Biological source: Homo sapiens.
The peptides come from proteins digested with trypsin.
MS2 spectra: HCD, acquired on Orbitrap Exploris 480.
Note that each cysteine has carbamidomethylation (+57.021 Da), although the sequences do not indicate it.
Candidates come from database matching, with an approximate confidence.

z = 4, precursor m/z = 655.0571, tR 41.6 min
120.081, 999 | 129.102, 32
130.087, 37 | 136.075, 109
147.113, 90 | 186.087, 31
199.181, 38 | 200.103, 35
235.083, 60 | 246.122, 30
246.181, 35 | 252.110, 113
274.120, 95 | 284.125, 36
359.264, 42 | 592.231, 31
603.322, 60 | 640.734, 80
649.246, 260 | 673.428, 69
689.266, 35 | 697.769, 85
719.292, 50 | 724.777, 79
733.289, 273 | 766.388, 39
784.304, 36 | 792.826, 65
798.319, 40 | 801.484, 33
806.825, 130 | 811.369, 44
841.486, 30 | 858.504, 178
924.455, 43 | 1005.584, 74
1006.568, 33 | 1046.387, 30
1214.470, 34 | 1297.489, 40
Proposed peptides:
#1 NHNSDGYEHQDPAFFGQNSLLVK: 0.99
Modified residues: none; Formula: C115H165N33O38; Precursor error: -0.0 ppm; Share of listed intensity explained: 82%; Cleavages seen: 11 of 22; Taxon: Homo sapiens; Order taken from the database: N1-H2, N3-D11, N18-L20
Matched peaks: 120.08 -> imm. F, 129.10 -> y1-18, 130.09 -> y1-17, 136.08 -> imm. Y, 147.11 -> y1, 186.09 -> int(GQ), 235.08 -> b2-17, 246.18 -> y2, 252.11 -> b2, 284.13 -> int(DPA), 359.26 -> y3, 640.73 -> b11-17(2+), 649.25 -> b11(2+), 673.43 -> y6, 689.27 -> b12-17(2+), 697.77 -> b12(2+), 724.78 -> b13-17(2+), 733.29 -> b13(2+), 798.32 -> b14-17(2+), 801.48 -> y7, 806.83 -> b14(2+), 841.49 -> y8-17, 858.50 -> y8, 1005.58 -> y9, 1297.49 -> b11